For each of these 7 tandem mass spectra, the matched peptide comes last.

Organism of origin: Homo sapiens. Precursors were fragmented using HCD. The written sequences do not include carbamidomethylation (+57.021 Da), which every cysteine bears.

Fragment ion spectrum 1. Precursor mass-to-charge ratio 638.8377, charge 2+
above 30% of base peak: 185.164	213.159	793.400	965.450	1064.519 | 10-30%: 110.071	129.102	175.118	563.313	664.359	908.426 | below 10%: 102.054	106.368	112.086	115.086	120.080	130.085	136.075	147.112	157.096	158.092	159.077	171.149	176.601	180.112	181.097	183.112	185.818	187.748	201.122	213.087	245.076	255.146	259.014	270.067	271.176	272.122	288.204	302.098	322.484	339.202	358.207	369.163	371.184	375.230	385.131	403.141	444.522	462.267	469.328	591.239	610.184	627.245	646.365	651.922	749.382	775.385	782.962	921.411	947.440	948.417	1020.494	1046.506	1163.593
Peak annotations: 175.118 y1; 288.204 y2; 375.230 y3; 462.267 y4; 563.313 y5; 664.359 y6; 793.400 y7; 908.426 y8; 965.450 y9; 1064.519 y10; 1163.593 y11; 213.159 b2; 158.092 y1-NH3; 271.176 y2-NH3; 358.207 y3-NH3; 775.385 y7-H2O; 947.440 y9-H2O; 948.417 y9-NH3; 1046.506 y10-H2O; 185.164 a2; 129.102 internal VG-CO; 157.096 internal VG; 183.112 internal SL-H2O; 201.122 internal SL; 245.076 internal DE; 272.122 internal VGD; 302.098 internal GDE; 102.054 imm. E; 112.086 imm. R-NH3
Hits:
1. LVVGDETTSSLR (prob. 0.99)

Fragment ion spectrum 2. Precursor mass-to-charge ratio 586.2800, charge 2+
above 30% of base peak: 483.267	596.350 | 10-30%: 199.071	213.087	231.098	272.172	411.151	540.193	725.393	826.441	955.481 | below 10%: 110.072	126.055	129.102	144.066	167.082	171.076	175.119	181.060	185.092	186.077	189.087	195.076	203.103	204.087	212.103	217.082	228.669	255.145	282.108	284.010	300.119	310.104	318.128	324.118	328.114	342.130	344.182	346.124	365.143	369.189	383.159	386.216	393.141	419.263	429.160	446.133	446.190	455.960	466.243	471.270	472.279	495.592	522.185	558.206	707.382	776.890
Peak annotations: 175.119 y1; 272.172 y2; 386.216 y3; 483.267 y4; 596.350 y5; 725.393 y6; 826.441 y7; 955.481 y8; 217.082 b2; 346.124 b3; 255.145 y2-NH3; 369.189 y3-NH3; 466.243 y4-NH3; 707.382 y6-H2O; 199.071 b2-H2O; 328.114 b3-H2O; 429.160 b4-H2O; 558.206 b5-H2O; 189.087 a2; 318.128 a3; 203.103 internal Q[Deamidated]T-CO; 212.103 internal PN; 213.087 internal Q[Deamidated]T-H2O; 231.098 internal Q[Deamidated]T; 344.182 internal TEL
Hits:
1. ESQ[Deamidated]TELPNPR (prob. 0.90)

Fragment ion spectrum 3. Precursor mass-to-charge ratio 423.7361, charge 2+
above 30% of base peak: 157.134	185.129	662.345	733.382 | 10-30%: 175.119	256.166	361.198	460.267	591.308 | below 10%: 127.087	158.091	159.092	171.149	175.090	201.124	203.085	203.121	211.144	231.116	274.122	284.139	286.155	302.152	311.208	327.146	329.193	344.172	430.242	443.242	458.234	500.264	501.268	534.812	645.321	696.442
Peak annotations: 175.119 y1; 361.198 y2; 460.267 y3; 591.308 y4; 662.345 y5; 733.382 y6; 185.129 b2; 256.166 b3; 158.091 y1-NH3; 344.172 y2-NH3; 443.242 y3-NH3; 645.321 y5-NH3; 157.134 a2; 175.090 internal AM-CO; 203.085 internal AM; 203.121 internal MV-CO; 231.116 internal MV; 274.122 internal AAM; 286.155 internal VW; 302.152 internal AMV; 159.092 imm. W
Hits:
1. LAAMVWR (prob. 0.99)

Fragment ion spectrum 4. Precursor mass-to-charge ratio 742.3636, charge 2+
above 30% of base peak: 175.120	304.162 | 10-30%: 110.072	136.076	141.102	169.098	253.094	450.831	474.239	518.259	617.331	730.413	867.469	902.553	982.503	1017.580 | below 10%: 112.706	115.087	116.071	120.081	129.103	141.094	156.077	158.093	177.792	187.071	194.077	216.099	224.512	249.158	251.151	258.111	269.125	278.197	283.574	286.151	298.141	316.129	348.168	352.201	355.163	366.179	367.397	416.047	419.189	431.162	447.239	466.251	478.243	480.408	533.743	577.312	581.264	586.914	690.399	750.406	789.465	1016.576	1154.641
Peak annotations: 175.120 y1; 304.162 y2; 419.189 y3; 518.259 y4; 617.331 y5; 730.413 y6; 867.469 y7; 982.503 y8; 169.098 b2; 298.141 b3; 355.163 b4; 158.093 y1-NH3; 286.151 y2-H2O; 141.102 a2; 187.071 internal EG; 251.151 internal HL; 253.094 internal N[Deamidated]H; 258.111 internal AEG; 366.179 internal N[Deamidated]HL; 110.072 imm. H; 120.081 imm. F
Hits:
1. PAEGFN[Deamidated]HLVVDER (prob. 0.99)

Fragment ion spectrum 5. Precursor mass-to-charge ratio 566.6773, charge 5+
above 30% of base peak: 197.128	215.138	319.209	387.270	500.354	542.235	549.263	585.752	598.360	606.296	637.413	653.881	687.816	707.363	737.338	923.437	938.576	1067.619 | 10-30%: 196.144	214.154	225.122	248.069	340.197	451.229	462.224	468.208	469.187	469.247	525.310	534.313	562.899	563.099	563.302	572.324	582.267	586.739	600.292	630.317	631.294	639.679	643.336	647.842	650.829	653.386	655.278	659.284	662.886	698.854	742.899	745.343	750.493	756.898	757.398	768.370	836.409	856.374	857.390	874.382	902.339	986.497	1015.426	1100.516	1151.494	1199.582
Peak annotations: 340.197 y3; 606.296 y5; 737.338 y6; 836.409 y7; 923.437 y8; 462.224 y8^2; 542.235 y9^2; 585.752 y10^2; 659.284 y11^2; 215.138 b2; 707.363 b12^2; 756.898 b13^2; 451.229 y4-H2O; 197.128 b2-H2O; 698.854 b12-NH3^2; 469.187 internal MHEA; 757.398 b13^2 13C
Hits:
1. LTVDKSRWQQGNVFSCSVMHEALH (prob. 0.90)

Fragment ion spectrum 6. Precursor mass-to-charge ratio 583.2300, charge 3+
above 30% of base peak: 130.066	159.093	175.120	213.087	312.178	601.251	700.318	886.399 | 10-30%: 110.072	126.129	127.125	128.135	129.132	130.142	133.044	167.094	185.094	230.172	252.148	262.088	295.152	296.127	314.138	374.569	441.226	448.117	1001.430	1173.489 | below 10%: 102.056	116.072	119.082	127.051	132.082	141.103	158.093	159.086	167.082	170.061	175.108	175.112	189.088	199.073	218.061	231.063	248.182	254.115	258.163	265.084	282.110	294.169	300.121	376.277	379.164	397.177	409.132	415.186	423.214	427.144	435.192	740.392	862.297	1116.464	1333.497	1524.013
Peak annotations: 175.120 y1; 312.178 y2; 441.226 y3; 601.251 y4; 700.318 y5; 886.399 y6; 1001.430 y7; 1116.464 y8; 1173.489 y9; 1333.497 y10; 213.087 b2; 314.138 b3; 415.186 b4; 862.297 b8; 158.093 y1-NH3; 294.169 y2-H2O; 295.152 y2-NH3; 423.214 y3-H2O; 435.192 y6-NH3^2; 296.127 b3-H2O; 397.177 b4-H2O; 185.094 a2; 218.061 internal CG; 231.063 internal N[Deamidated]D; 262.088 internal TC; 409.132 internal CEH-H2O; 427.144 internal CEH; 448.117 internal CGN[Deamidated]D; 102.056 imm. E; 110.072 imm. H; 133.044 imm. C(cam); 159.093 imm. W
Hits:
1. PDTTCGN[Deamidated]DWVCEHR (prob. 0.99)

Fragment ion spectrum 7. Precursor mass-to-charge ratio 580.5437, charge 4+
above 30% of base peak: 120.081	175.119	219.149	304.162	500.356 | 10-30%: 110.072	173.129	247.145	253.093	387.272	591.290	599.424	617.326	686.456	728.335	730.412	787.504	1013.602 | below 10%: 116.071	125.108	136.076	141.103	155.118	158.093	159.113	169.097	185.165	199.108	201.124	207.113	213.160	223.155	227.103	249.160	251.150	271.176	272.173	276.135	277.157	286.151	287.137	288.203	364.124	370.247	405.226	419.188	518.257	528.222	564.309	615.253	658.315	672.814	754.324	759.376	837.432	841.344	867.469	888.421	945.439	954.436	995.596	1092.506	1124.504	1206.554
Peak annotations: 175.119 y1; 304.162 y2; 419.188 y3; 518.257 y4; 617.326 y5; 730.412 y6; 867.469 y7; 247.145 b2; 837.432 b7; 158.093 y1-NH3; 286.151 y2-H2O; 287.137 y2-NH3; 219.149 a2; 141.103 internal PA-CO; 169.097 internal PA; 173.129 internal VT-CO; 185.165 internal LV-CO; 199.108 internal EP-CO; 201.124 internal VT; 213.160 internal LV; 223.155 internal HL-CO; 227.103 internal EP; 251.150 internal HL; 405.226 internal TFR; 110.072 imm. H; 120.081 imm. F
Hits:
1. FVTFRGEPAEGFNHLVVDER (prob. 0.90)